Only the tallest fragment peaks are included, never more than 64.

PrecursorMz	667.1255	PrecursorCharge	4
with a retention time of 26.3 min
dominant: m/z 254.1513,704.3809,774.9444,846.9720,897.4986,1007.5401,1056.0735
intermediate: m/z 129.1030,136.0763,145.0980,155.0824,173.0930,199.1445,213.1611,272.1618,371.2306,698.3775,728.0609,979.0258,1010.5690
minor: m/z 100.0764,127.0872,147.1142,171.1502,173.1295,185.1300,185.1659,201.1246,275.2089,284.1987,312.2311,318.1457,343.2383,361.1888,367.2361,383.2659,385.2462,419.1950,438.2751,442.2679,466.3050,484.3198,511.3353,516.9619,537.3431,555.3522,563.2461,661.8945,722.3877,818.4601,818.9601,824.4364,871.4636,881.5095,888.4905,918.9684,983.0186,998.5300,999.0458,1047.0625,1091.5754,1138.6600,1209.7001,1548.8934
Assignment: ATVVLAPGYTGSPELAKELQEHVKK - 99%
Mods: none
Error: +9.1 ppm
Matched intensity: 89%
Bond coverage: 18 of 24
Protein: Acyl-CoA synthetase (C3Y92_09050, A0A4P6HLD0)
Observed mass: 2664.473 Da
Peaks accounted for: 704.3809 -> y19 3+, 897.4986 -> y16 2+, 254.1513 -> b3-H2O, 846.9720 -> y15 2+, 1007.5401 -> y18 2+, 1056.0735 -> y19 2+, 774.9444 -> y13 2+, 155.0824 -> b2-H2O, 136.0763 -> immonium Y, 979.0258 -> y17 2+, 129.1030 -> y1-H2O, 371.2306 -> b4, 728.0609 -> y20 3+, 272.1618 -> b3, 173.0930 -> b2, 145.0980 -> a2, 213.1611 -> int. VL, 199.1445 -> int. VV, 1010.5690 -> y8, 484.3198 -> b5, 516.9619 -> y13 3+, 318.1457 -> int. PGY, 537.3431 -> b6-H2O, 171.1502 -> int. VV-CO, 275.2089 -> y2, 818.9601 -> y14 2+ iso1, 312.2311 -> int. VVL, 466.3050 -> b5-H2O, 1091.5754 -> y20 2+, 185.1659 -> int. VL-CO, 818.4601 -> y14 2+, 661.8945 -> y11 2+, 343.2383 -> a4, 147.1142 -> y1, 511.3353 -> y4, 1138.6600 -> y9, 442.2679 -> int. ELAK, 563.2461 -> int. PGYTGS, 555.3522 -> b6, 998.5300 -> y18-H2O 2+, 1047.0625 -> y19-H2O 2+, 383.2659 -> int. VVLA, 419.1950 -> int. PGYT, 888.4905 -> y16-H2O 2+, 284.1987 -> int. VLA, 185.1300 -> int. LA, 1209.7001 -> y10, 173.1295 -> int. TV-CO, 1548.8934 -> y13, 201.1246 -> int. TV

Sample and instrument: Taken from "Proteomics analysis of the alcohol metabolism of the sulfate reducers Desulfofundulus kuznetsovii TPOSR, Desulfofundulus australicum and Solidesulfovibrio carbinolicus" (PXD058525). Sample details: material: cells; genotype: wild type; treatment: electron donor: ethanol; dose: 20 mM; medium: sulfate basal medium with cobalt and vitamin B12; time: mid-exponential phase. Digestion of the proteins employed trypsin. Spectra from Orbitrap Exploris 480, fragmentation method HCD.